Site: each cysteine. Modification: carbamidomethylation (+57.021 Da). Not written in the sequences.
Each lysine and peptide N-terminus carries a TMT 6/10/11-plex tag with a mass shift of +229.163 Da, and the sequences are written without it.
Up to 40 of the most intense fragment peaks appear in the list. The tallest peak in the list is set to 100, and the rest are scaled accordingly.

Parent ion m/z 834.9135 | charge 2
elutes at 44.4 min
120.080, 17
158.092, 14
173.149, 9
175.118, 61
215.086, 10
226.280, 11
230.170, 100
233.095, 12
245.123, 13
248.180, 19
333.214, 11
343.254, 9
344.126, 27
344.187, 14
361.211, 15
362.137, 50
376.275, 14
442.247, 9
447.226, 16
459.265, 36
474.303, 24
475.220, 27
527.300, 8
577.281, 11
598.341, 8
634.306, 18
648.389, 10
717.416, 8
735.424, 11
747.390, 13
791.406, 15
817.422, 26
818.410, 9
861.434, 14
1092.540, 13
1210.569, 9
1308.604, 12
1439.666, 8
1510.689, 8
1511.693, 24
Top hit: MSEGINFSDNLGR (0.99)
Modified residues: only the fixed ones
Chemical formula: C67[13C]4H114N19[15N]O24S
Error: -0.9 ppm
Bonds covered: 7 of 12
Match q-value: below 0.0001
Observed mass: 1667.812 Da
Order not shown by the fragments: S2-E3, F7-D9, N10-G12
Identified fragments:
175.118 y1+
459.265 y4+
1092.540 y10+
1308.604 y12+
361.211 b1+
577.281 b3+
634.306 b4+
747.390 b5+
861.434 b6+
1210.569 b9+
158.092 y1-NH3+
442.247 y4-NH3+
333.214 a1+
120.080 F immonium
230.170 tag ion

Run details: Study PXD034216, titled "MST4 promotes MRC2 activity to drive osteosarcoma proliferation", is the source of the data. Taxonomy: Homo sapiens. Conditions of this sample: strain: SaOS-2; material: osteosarcoma cells; tmt mix: MST4 overexpression and empty vector control, three replicates each. The peptides come from proteins digested with trypsin. MS instrument: Orbitrap Fusion | fragmentation: HCD.